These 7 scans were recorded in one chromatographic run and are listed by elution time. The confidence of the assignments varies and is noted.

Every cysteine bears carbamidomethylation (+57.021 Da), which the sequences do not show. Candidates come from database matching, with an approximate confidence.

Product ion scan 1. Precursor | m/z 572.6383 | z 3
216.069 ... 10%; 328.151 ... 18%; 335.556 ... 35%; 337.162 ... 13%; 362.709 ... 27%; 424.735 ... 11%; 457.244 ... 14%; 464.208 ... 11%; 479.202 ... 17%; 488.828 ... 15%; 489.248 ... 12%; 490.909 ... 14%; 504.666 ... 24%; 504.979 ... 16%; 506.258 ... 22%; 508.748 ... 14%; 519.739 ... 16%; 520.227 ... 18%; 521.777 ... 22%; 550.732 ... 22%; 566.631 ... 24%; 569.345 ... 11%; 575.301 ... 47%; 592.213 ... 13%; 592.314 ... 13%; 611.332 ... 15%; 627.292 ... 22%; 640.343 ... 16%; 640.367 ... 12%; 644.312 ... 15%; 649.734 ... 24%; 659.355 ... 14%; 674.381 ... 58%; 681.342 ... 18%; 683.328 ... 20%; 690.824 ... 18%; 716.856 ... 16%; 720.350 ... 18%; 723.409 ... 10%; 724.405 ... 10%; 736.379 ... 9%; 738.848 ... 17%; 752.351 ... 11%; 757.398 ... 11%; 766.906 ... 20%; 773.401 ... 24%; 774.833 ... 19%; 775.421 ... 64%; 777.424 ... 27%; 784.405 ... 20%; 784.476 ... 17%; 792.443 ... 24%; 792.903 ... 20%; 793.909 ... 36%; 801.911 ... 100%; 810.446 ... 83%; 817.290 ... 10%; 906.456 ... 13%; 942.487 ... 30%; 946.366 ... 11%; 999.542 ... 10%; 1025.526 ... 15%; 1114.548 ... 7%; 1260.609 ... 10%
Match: IGLRPGESMTVDEAIK [99%]
Bond coverage: 8 of 15
Protein's organism: Caulobacter vibrioides
Observed mass: 1714.893 Da
Residues the ladder does not order: R4-E7, D12-K16
Fragment ions:
216.069 ... 10% none; 328.151 ... 18% none; 335.556 ... 35% none; 337.162 ... 13% none; 362.709 ... 27% none; 424.735 ... 11% none; 457.244 ... 14% none; 464.208 ... 11% none; 479.202 ... 17% none; 488.828 ... 15% none; 489.248 ... 12% none; 490.909 ... 14% none; 504.666 ... 24% none; 504.979 ... 16% none; 506.258 ... 22% none; 508.748 ... 14% none; 519.739 ... 16% none; 520.227 ... 18% none; 521.777 ... 22% b10 2+; 550.732 ... 22% none; 566.631 ... 24% p-H2O 3+; 569.345 ... 11% none; 575.301 ... 47% y5; 592.213 ... 13% none; 592.314 ... 13% none; 611.332 ... 15% none; 627.292 ... 22% none; 640.343 ... 16% none; 640.367 ... 12% none; 644.312 ... 15% none; 649.734 ... 24% none; 659.355 ... 14% none; 674.381 ... 58% y6; 681.342 ... 18% none; 683.328 ... 20% none; 690.824 ... 18% none; 716.856 ... 16% y13 2+; 720.350 ... 18% b14-NH3 2+; 723.409 ... 10% b7; 724.405 ... 10% none; 736.379 ... 9% none; 738.848 ... 17% none; 752.351 ... 11% none; 757.398 ... 11% y7-H2O; 766.906 ... 20% none; 773.401 ... 24% y14 2+; 774.833 ... 19% none; 775.421 ... 64% y7; 777.424 ... 27% none; 784.405 ... 20% none; 784.476 ... 17% none; 792.443 ... 24% b8-H2O; 792.903 ... 20% y15-H2O 2+; 793.909 ... 36% none; 801.911 ... 100% y15 2+; 810.446 ... 83% b8; 817.290 ... 10% none; 906.456 ... 13% y8; 942.487 ... 30% none; 946.366 ... 11% none; 999.542 ... 10% none; 1025.526 ... 15% b10-NH3; 1114.548 ... 7% none; 1260.609 ... 10% none

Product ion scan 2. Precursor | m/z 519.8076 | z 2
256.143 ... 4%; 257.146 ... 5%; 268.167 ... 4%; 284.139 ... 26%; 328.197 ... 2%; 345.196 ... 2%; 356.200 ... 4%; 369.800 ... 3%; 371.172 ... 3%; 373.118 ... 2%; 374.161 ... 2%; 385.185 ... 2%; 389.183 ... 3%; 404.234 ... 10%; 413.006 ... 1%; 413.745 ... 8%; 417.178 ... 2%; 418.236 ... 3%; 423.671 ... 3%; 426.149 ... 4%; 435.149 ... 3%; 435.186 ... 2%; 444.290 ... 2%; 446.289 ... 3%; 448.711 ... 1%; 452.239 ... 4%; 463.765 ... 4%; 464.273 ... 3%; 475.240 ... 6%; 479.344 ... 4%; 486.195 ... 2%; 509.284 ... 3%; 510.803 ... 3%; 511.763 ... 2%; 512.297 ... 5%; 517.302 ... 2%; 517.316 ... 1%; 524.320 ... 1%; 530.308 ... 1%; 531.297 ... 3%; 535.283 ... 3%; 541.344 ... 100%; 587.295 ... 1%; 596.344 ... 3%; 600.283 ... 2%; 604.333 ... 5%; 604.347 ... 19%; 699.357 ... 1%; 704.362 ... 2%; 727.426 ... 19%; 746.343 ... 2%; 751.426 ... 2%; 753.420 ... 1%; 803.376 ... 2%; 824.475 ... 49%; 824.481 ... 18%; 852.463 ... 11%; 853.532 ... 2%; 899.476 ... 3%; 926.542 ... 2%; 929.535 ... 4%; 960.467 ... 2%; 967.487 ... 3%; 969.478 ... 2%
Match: LTPWPVAVR [99%]
Bond coverage: 4 of 8
Protein's organism: Caulobacter vibrioides
Observed mass: 1037.601 Da
Residues the ladder does not order: L1-T2, V6-R9
Fragment ions:
256.143 ... 4% internal-PW-CO; 257.146 ... 5% none; 268.167 ... 4% internal-PVA; 284.139 ... 26% internal-PW; 328.197 ... 2% y3-NH3; 345.196 ... 2% none; 356.200 ... 4% none; 369.800 ... 3% none; 371.172 ... 3% none; 373.118 ... 2% none; 374.161 ... 2% none; 385.185 ... 2% internal-TPW; 389.183 ... 3% none; 404.234 ... 10% y7-NH3 2+; 413.006 ... 1% none; 413.745 ... 8% none; 417.178 ... 2% none; 418.236 ... 3% none; 423.671 ... 3% none; 426.149 ... 4% none; 435.149 ... 3% none; 435.186 ... 2% none; 444.290 ... 2% y4; 446.289 ... 3% none; 448.711 ... 1% none; 452.239 ... 4% none; 463.765 ... 4% none; 464.273 ... 3% none; 475.240 ... 6% none; 479.344 ... 4% none; 486.195 ... 2% none; 509.284 ... 3% none; 510.803 ... 3% p-H2O 2+; 511.763 ... 2% none; 512.297 ... 5% none; 517.302 ... 2% none; 517.316 ... 1% none; 524.320 ... 1% y5-NH3; 530.308 ... 1% none; 531.297 ... 3% none; 535.283 ... 3% none; 541.344 ... 100% y5; 587.295 ... 1% none; 596.344 ... 3% none; 600.283 ... 2% none; 604.333 ... 5% none; 604.347 ... 19% none; 699.357 ... 1% none; 704.362 ... 2% none; 727.426 ... 19% y6; 746.343 ... 2% none; 751.426 ... 2% none; 753.420 ... 1% none; 803.376 ... 2% none; 824.475 ... 49% y7; 824.481 ... 18% none; 852.463 ... 11% none; 853.532 ... 2% none; 899.476 ... 3% none; 926.542 ... 2% none; 929.535 ... 4% none; 960.467 ... 2% none; 967.487 ... 3% none; 969.478 ... 2% none

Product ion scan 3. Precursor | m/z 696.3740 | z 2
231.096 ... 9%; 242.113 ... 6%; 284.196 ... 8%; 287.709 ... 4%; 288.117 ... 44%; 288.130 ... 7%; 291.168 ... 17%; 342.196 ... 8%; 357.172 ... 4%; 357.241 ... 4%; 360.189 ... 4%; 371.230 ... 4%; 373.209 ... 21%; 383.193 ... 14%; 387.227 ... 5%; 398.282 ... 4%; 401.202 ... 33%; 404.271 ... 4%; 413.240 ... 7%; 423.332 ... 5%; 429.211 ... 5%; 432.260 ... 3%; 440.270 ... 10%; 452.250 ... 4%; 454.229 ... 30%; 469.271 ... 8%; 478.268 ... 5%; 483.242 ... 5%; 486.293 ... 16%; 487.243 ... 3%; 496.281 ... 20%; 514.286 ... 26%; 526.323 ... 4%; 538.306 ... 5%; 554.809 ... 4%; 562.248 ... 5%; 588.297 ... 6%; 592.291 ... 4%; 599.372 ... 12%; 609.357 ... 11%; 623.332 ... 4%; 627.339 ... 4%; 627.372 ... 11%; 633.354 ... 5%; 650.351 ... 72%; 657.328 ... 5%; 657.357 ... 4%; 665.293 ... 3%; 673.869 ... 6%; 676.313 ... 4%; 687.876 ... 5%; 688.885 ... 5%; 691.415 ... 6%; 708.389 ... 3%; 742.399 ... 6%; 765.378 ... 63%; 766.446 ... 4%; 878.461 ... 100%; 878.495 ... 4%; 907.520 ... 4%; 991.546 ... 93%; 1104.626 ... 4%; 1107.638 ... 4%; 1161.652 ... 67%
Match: TEGLLLDPVYSGK [99%]
Bond coverage: 8 of 12
Protein's organism: Caulobacter vibrioides
Observed mass: 1390.733 Da
Residues the ladder does not order: T1-E2, P8-V9, S11-K13
Fragment ions:
231.096 ... 9% b2; 242.113 ... 6% none; 284.196 ... 8% internal-GLL; 287.709 ... 4% none; 288.117 ... 44% b3; 288.130 ... 7% none; 291.168 ... 17% y3; 342.196 ... 8% none; 357.172 ... 4% none; 357.241 ... 4% none; 360.189 ... 4% internal-PVY; 371.230 ... 4% none; 373.209 ... 21% a4; 383.193 ... 14% y7 2+; 387.227 ... 5% none; 398.282 ... 4% none; 401.202 ... 33% b4; 404.271 ... 4% none; 413.240 ... 7% internal-EGLL; 423.332 ... 5% none; 429.211 ... 5% none; 432.260 ... 3% none; 440.270 ... 10% none; 452.250 ... 4% none; 454.229 ... 30% y4; 469.271 ... 8% none; 478.268 ... 5% none; 483.242 ... 5% none; 486.293 ... 16% a5; 487.243 ... 3% none; 496.281 ... 20% y9 2+; 514.286 ... 26% b5; 526.323 ... 4% none; 538.306 ... 5% none; 554.809 ... 4% none; 562.248 ... 5% none; 588.297 ... 6% none; 592.291 ... 4% none; 599.372 ... 12% a6; 609.357 ... 11% b6-H2O; 623.332 ... 4% none; 627.339 ... 4% none; 627.372 ... 11% b6; 633.354 ... 5% none; 650.351 ... 72% y6; 657.328 ... 5% none; 657.357 ... 4% none; 665.293 ... 3% none; 673.869 ... 6% none; 676.313 ... 4% none; 687.876 ... 5% none; 688.885 ... 5% none; 691.415 ... 6% none; 708.389 ... 3% none; 742.399 ... 6% b7; 765.378 ... 63% y7; 766.446 ... 4% none; 878.461 ... 100% y8; 878.495 ... 4% none; 907.520 ... 4% none; 991.546 ... 93% y9; 1104.626 ... 4% y10; 1107.638 ... 4% none; 1161.652 ... 67% y11

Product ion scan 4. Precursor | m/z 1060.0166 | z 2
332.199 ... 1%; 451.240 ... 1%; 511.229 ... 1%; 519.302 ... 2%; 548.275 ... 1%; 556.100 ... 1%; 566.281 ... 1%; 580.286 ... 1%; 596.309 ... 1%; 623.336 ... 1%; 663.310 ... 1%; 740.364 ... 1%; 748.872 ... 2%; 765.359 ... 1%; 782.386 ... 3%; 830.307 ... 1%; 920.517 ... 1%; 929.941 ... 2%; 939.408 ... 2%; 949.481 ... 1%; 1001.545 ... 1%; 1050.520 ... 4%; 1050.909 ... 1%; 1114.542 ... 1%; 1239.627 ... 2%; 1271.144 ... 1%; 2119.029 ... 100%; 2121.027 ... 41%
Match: LFAYEWAEGGEPHIMAVAK [60%]
Observed mass: 2118.019 Da
Fragment ions:
332.199 ... 1% b3; 451.240 ... 1% none; 511.229 ... 1% none; 519.302 ... 2% y5; 548.275 ... 1% none; 556.100 ... 1% none; 566.281 ... 1% none; 580.286 ... 1% none; 596.309 ... 1% none; 623.336 ... 1% none; 663.310 ... 1% none; 740.364 ... 1% none; 748.872 ... 2% none; 765.359 ... 1% none; 782.386 ... 3% none; 830.307 ... 1% none; 920.517 ... 1% none; 929.941 ... 2% y17 2+; 939.408 ... 2% none; 949.481 ... 1% none; 1001.545 ... 1% none; 1050.520 ... 4% none; 1050.909 ... 1% none; 1114.542 ... 1% none; 1239.627 ... 2% none; 1271.144 ... 1% none; 2119.029 ... 100% p; 2121.027 ... 41% none

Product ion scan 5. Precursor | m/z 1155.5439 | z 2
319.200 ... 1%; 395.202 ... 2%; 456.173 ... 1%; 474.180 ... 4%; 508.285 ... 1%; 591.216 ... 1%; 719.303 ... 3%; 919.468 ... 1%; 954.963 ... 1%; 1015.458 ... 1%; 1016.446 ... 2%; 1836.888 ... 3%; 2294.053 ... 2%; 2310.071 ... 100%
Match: GTDEAPFPAEGMSGGEIGVIGYR [60%]
Observed mass: 2309.073 Da
Fragment ions:
319.200 ... 1% none; 395.202 ... 2% y3; 456.173 ... 1% b5-H2O; 474.180 ... 4% b5; 508.285 ... 1% y4; 591.216 ... 1% none; 719.303 ... 3% none; 919.468 ... 1% none; 954.963 ... 1% none; 1015.458 ... 1% none; 1016.446 ... 2% none; 1836.888 ... 3% y18; 2294.053 ... 2% none; 2310.071 ... 100% p

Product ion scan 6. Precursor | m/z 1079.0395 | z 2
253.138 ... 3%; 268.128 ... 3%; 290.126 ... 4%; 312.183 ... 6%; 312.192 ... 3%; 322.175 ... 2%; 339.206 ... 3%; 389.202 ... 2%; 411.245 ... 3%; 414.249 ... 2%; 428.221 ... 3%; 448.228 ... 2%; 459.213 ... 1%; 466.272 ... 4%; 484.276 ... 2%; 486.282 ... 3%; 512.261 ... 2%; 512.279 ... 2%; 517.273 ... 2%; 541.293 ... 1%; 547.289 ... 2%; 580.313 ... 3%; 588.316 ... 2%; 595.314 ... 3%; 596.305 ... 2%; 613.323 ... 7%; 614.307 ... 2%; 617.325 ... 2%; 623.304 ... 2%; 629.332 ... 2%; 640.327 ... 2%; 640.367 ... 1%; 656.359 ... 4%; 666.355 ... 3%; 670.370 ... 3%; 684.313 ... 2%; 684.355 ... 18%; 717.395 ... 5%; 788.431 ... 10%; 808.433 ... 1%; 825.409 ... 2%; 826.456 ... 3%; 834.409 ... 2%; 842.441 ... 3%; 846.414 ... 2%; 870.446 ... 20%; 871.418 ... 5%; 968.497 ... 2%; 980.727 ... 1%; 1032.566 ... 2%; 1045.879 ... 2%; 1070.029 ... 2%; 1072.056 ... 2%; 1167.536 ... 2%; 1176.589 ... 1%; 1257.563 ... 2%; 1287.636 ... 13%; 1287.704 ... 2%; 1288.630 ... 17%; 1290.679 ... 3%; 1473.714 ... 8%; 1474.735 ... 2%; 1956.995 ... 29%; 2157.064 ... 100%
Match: AEPLTTAWPCEISLAQVDR [90%]
Bond coverage: 8 of 18
Protein's organism: Caulobacter vibrioides
Observed mass: 2156.064 Da
Residues the ladder does not order: A1-E2, P3-T5, P9-I12, S13-L14, Q16-R19
Fragment ions:
253.138 ... 3% none; 268.128 ... 3% none; 290.126 ... 4% none; 312.183 ... 6% none; 312.192 ... 3% internal-PLT; 322.175 ... 2% none; 339.206 ... 3% none; 389.202 ... 2% none; 411.245 ... 3% none; 414.249 ... 2% none; 428.221 ... 3% none; 448.228 ... 2% none; 459.213 ... 1% none; 466.272 ... 4% none; 484.276 ... 2% a5; 486.282 ... 3% none; 512.261 ... 2% none; 512.279 ... 2% b5; 517.273 ... 2% y4; 541.293 ... 1% none; 547.289 ... 2% none; 580.313 ... 3% none; 588.316 ... 2% y5; 595.314 ... 3% b6-H2O; 596.305 ... 2% none; 613.323 ... 7% b6; 614.307 ... 2% none; 617.325 ... 2% none; 623.304 ... 2% none; 629.332 ... 2% none; 640.327 ... 2% none; 640.367 ... 1% none; 656.359 ... 4% none; 666.355 ... 3% b7-H2O; 670.370 ... 3% none; 684.313 ... 2% none; 684.355 ... 18% b7; 717.395 ... 5% none; 788.431 ... 10% y7; 808.433 ... 1% none; 825.409 ... 2% none; 826.456 ... 3% none; 834.409 ... 2% none; 842.441 ... 3% a8; 846.414 ... 2% none; 870.446 ... 20% b8; 871.418 ... 5% none; 968.497 ... 2% none; 980.727 ... 1% none; 1032.566 ... 2% none; 1045.879 ... 2% none; 1070.029 ... 2% p-H2O 2+; 1072.056 ... 2% none; 1167.536 ... 2% none; 1176.589 ... 1% none; 1257.563 ... 2% none; 1287.636 ... 13% y11; 1287.704 ... 2% none; 1288.630 ... 17% y11 isotope; 1290.679 ... 3% none; 1473.714 ... 8% y12; 1474.735 ... 2% none; 1956.995 ... 29% y17; 2157.064 ... 100% p

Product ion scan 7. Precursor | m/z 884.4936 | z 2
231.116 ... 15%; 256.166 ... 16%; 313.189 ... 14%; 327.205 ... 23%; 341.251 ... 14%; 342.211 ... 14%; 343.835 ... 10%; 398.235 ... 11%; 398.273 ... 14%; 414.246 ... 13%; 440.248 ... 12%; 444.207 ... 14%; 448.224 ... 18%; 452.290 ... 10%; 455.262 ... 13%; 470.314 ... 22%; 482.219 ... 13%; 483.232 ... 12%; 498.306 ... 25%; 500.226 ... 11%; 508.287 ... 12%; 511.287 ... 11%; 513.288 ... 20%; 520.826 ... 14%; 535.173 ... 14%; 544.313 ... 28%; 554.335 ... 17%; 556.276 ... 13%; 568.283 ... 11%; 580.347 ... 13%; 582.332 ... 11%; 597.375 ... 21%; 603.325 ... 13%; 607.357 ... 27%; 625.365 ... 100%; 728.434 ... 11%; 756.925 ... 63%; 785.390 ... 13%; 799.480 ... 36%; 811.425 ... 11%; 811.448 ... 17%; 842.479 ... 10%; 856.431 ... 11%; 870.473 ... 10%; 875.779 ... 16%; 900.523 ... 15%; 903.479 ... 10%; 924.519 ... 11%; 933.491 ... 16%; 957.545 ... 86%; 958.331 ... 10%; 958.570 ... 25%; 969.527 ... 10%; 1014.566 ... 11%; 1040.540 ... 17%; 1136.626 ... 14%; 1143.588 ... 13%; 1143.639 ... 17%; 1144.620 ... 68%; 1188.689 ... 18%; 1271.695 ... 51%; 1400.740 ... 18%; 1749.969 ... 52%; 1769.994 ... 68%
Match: VGVIGAGAWGTALAQVAAR [99%]
Bond coverage: 9 of 18
Protein's organism: Caulobacter vibrioides
Observed mass: 1766.973 Da
Residues the ladder does not order: V1-V3, I4-A6, L13-A14, Q15-R19
Fragment ions:
231.116 ... 15% none; 256.166 ... 16% b3; 313.189 ... 14% internal-LAQ; 327.205 ... 23% internal-GVIG; 341.251 ... 14% none; 342.211 ... 14% none; 343.835 ... 10% none; 398.235 ... 11% none; 398.273 ... 14% none; 414.246 ... 13% none; 440.248 ... 12% none; 444.207 ... 14% none; 448.224 ... 18% none; 452.290 ... 10% none; 455.262 ... 13% none; 470.314 ... 22% none; 482.219 ... 13% none; 483.232 ... 12% none; 498.306 ... 25% none; 500.226 ... 11% none; 508.287 ... 12% none; 511.287 ... 11% none; 513.288 ... 20% none; 520.826 ... 14% none; 535.173 ... 14% none; 544.313 ... 28% y5; 554.335 ... 17% b7; 556.276 ... 13% none; 568.283 ... 11% none; 580.347 ... 13% none; 582.332 ... 11% none; 597.375 ... 21% a8; 603.325 ... 13% none; 607.357 ... 27% b8-H2O; 625.365 ... 100% b8; 728.434 ... 11% y7; 756.925 ... 63% y16 2+; 785.390 ... 13% none; 799.480 ... 36% y8; 811.425 ... 11% none; 811.448 ... 17% b9; 842.479 ... 10% none; 856.431 ... 11% none; 870.473 ... 10% none; 875.779 ... 16% none; 900.523 ... 15% y9; 903.479 ... 10% none; 924.519 ... 11% none; 933.491 ... 16% none; 957.545 ... 86% y10; 958.331 ... 10% none; 958.570 ... 25% none; 969.527 ... 10% b11; 1014.566 ... 11% none; 1040.540 ... 17% b12; 1136.626 ... 14% none; 1143.588 ... 13% none; 1143.639 ... 17% y11; 1144.620 ... 68% none; 1188.689 ... 18% none; 1271.695 ... 51% y13; 1400.740 ... 18% none; 1749.969 ... 52% none; 1769.994 ... 68% none

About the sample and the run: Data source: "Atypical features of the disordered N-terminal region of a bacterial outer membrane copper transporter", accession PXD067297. The sample was obtained from Caulobacter vibrioides NA1000. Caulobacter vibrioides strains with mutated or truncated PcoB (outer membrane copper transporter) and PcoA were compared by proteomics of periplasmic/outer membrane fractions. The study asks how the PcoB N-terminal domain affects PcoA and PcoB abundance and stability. Sample conditions: strain: NA1000; medium: PYE. The enzyme used for digestion was trypsin. Acquisition was done on timsTOF Pro.